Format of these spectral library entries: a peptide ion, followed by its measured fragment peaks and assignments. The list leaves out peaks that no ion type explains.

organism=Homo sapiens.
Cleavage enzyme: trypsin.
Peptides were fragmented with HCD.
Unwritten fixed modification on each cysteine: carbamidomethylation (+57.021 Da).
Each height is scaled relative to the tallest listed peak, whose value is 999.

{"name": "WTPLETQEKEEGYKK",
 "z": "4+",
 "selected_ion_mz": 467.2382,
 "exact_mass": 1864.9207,
 "ions": [[102.06, 237, "immonium E"], [129.10, 999, "y1-H2O"], [130.09, 226, "y1-NH3"], [136.08, 621, "immonium Y"], [147.11, 394, "y1"], [159.09, 387, "immonium W"], [260.14, 127, "a2"], [275.21, 132, "y2"], [288.13, 114, "b2"], [620.31, 132, "y10++"], [675.83, 98, "y11-H2O++"], [684.84, 127, "y11++"], [741.37, 125, "y12++"], [753.37, 166, "y6"]]}
Probability: 0.99

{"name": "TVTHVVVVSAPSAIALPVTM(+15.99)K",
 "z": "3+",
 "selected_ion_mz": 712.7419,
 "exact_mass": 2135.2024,
 "ions": [[147.11, 203, "y1"], [173.13, 148, "a2"], [238.12, 368, "internal SAP-H2O"], [256.13, 235, "internal SAP"], [331.20, 142, "y3-CH4SO"], [395.19, 311, "y3"], [440.25, 187, "internal PSAIA"], [527.32, 473, "y5-CH4SO"], [538.30, 312, "b5"], [572.33, 155, "y11++"], [591.32, 999, "y5"], [637.37, 394, "b6"], [640.40, 179, "y6-CH4SO"], [736.44, 414, "b7"], [775.44, 517, "y7"], [835.51, 340, "b8"], [904.52, 208, "b9-H2O"], [922.53, 142, "b9"], [975.56, 551, "b10-H2O"]]}
Probability: 0.99

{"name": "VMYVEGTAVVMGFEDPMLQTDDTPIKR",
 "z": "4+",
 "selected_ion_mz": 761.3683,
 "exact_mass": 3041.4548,
 "ions": [[120.08, 208, "immonium F"], [136.08, 102, "immonium Y"], [175.12, 141, "y1"], [177.10, 145, "internal GF-CO"], [203.12, 417, "a2"], [205.10, 85, "internal GF"], [229.10, 95, "internal PM"], [231.12, 234, "b2"], [394.18, 129, "b3"], [513.35, 200, "y4"], [593.82, 80, "y10++"], [614.40, 302, "y5"], [699.36, 87, "y12-NH3++"], [707.87, 999, "y12++"], [729.42, 164, "y6"], [765.38, 222, "y13++"], [829.90, 187, "y14++"], [833.38, 330, "b8-H2O"], [844.45, 113, "y7"], [851.39, 351, "b8"], [903.44, 200, "y15++"], [931.95, 812, "y16++"], [945.50, 376, "y8"], [950.46, 306, "b9"], [997.47, 422, "y17++"], [1047.00, 163, "y18++"], [1049.54, 83, "b10"], [1056.54, 97, "y9-NH3"], [1073.55, 344, "y9"], [1186.64, 188, "y10"], [1414.73, 323, "y12"]]}
Probability: 0.99